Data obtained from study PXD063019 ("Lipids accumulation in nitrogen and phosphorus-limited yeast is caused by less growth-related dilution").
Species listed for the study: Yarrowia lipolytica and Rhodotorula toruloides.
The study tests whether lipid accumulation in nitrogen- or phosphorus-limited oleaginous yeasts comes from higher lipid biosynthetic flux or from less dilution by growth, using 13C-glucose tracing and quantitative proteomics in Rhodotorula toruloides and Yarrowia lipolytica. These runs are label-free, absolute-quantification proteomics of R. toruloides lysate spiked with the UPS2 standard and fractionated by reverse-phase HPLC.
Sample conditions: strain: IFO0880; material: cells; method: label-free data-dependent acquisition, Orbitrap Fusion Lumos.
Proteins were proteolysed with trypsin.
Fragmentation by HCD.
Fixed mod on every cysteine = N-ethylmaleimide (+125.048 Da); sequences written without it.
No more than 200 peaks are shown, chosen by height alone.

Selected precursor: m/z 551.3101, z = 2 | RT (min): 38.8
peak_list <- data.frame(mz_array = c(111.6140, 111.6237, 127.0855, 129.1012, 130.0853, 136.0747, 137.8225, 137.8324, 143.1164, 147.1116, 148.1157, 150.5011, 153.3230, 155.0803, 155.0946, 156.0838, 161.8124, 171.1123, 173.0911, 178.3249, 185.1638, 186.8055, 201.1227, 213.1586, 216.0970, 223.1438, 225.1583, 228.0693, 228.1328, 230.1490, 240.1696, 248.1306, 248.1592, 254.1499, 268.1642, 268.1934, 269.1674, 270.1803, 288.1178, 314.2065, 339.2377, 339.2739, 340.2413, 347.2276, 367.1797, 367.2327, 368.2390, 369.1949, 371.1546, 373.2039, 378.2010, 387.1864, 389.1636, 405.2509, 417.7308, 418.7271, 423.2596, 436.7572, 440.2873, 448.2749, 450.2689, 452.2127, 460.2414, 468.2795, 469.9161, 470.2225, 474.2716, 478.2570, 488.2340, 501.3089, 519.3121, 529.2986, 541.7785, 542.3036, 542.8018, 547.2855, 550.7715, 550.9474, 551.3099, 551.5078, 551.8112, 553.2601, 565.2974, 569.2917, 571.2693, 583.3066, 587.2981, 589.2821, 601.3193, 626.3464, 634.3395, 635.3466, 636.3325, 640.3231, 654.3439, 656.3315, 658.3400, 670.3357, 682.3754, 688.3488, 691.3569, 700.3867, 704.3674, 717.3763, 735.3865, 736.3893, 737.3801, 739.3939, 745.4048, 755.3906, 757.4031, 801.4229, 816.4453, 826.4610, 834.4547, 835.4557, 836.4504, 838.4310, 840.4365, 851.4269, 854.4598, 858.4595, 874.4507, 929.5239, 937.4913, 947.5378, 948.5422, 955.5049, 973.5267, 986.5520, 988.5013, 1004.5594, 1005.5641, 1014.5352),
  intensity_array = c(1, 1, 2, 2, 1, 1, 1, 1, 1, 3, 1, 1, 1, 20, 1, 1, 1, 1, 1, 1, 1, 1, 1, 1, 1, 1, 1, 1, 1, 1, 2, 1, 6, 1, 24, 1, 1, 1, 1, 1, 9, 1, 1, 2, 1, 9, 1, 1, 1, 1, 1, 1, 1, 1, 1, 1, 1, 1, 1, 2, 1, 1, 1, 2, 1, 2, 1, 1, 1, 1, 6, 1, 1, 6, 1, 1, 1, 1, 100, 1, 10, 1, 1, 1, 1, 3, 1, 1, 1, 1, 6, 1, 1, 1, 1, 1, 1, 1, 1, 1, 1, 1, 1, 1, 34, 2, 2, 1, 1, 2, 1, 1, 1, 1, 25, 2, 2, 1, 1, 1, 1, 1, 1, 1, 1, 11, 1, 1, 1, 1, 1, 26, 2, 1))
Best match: PGLVTDATVTK
Match confidence: 0.99
Mass error: -1.9 ppm; Explained intensity: 93%; Bonds covered: 10 of 10; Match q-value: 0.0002; Neutral mass: 1100.606 Da; Residues the ladder does not order: none
What each peak is:
- 551.3099: prec++
- 735.3865: y7+
- 1004.5594: y10+
- 834.4547: y8+
- 268.1642: b3+
- 155.0803: b2+
- 947.5378: y9+
- 551.8112: prec++ iso1
- 339.2377: a4+
- 367.2327: b4+
- 248.1592: y2+
- 634.3395: y6+
- 519.3121: y5+
- 542.3036: prec-H2O++
- 583.3066: b6+
- 147.1116: y1+
- 127.0855: a2+
- 737.3801: b8-H2O+
- 347.2276: y3+
- 736.3893: y7+ iso1
- 240.1696: a3+
- 448.2749: y4+
- 755.3906: b8+
- 1005.5641: y10+ iso1
- 836.4504: b9-H2O+
- 129.1012: y1-H2O+
- 835.4557: y8+ iso1
- 468.2795: b5+
- 230.1490: y2-H2O+
- 450.2689: b5-H2O+
- 717.3763: y7-H2O+
- 185.1638: internal-LV-CO
- 130.0853: y1-NH3+
- 854.4598: b9+
- 816.4453: y8-H2O+
- 955.5049: b10+
- 654.3439: b7+
- 948.5422: y9+ iso1
- 213.1586: internal-LV
- 565.2974: b6-H2O+
- 986.5520: y10-H2O+
- 269.1674: b3+ iso1
- 937.4913: b10-H2O+
- 270.1803: internal-GLV
- 389.1636: internal-TDAT
- 173.0911: internal-AT
- 387.1864: internal-VTDA
- 474.2716: y9++
- 826.4610: a9+
- 288.1178: internal-TDA
- 636.3325: b7-H2O+
- 929.5239: y9-H2O+
- 542.8018: prec-H2O++ iso1
- 201.1227: internal-VT
- 635.3466: y6+ iso1
- 143.1164: internal-GL-CO
- 171.1123: internal-GL
- 314.2065: internal-LVT
- 440.2873: a5+
- 417.7308: y8++
- 340.2413: a4+ iso1
- 373.2039: internal-ATVT
- 368.2390: b4+ iso1
- 156.0838: b2+ iso1
- 626.3464: a7+
- 148.1157: y1+ iso1